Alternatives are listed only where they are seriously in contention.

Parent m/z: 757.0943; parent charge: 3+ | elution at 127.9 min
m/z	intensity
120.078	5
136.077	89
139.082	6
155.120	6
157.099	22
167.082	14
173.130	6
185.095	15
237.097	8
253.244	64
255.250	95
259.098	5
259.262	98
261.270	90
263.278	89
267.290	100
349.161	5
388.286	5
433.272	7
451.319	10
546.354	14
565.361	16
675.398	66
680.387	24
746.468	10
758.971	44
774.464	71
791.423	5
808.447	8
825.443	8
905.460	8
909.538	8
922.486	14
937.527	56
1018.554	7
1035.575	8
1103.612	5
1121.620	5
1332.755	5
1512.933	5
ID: (tmtpro)-AGLEVYPSILNQDNK(tmtpro)
Certainty: 99%
PTMs: a TMTpro tag on the N-terminus and a TMTpro tag on K15 | Calculated mass: 2268.2611 Da | Matched intensity: 39% | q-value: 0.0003 | Measured neutral mass: 2268.261 Da | Specificity: one end was not made by the enzyme
Peak assignments:
451.32	y1 +K(tmtpro)
565.36	y2 +N
680.39	y3 +D
808.45	y4 +Q
922.49	y5 +N
1035.58	y6 +L
1332.76	y9 +PSI
433.27	b2 +(tmtpro)-AG
546.35	b3 +L
675.40	b4 +E
774.46	b5 +V
937.53	b6 +Y
1121.62	b8 +PS
791.42	y4-NH3
905.46	y5-NH3
1018.55	y6-NH3
1103.61	b8-H2O
746.47	a5
909.54	a6
136.08	immonium Y

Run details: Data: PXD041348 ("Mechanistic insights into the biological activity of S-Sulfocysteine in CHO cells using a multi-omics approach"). The sample under study is from Cricetulus griseus. Sample conditions: run type: fraction series; strain: CHO-K1 GS; material: cells; extract: tryptic peptides, high pH reversed-phase fraction; fraction: fraction 3. enzyme=trypsin. Analysis was carried out on timsTOF Pro.